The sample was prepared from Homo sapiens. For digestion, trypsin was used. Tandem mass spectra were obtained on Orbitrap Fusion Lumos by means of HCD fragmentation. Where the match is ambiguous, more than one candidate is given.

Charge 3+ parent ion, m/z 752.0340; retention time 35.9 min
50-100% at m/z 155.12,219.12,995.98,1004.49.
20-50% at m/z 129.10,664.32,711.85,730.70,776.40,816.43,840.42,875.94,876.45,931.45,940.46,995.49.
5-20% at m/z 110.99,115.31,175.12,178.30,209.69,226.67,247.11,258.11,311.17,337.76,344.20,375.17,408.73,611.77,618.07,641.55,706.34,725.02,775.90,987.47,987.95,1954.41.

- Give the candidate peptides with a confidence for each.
  M(ox)VQEAEKYKAEDEVQRER
Match confidence: 0.99

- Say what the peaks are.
  175.12 y1 | 219.12 a2 | 247.11 b2 | 258.11 int(QE) | 311.17 b3-CH4SO | 344.20 y5++ | 375.17 b3 | 408.73 y6++ | 711.85 y11++ | 730.70 precursor-CH4SO+++ | 775.90 y12++ | 776.40 y12++ 13C | 816.43 y6 | 840.42 y13++ | 875.94 y14++ | 931.45 y7 | 940.46 y15++ | 995.49 y16-H2O++ | 995.98 y16-NH3++ | 1004.49 y16++

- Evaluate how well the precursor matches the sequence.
  We calculate m/z 752.0305, so the error is +4.7 ppm.

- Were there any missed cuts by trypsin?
  Total missed: 3 (after K7, K9 and R16).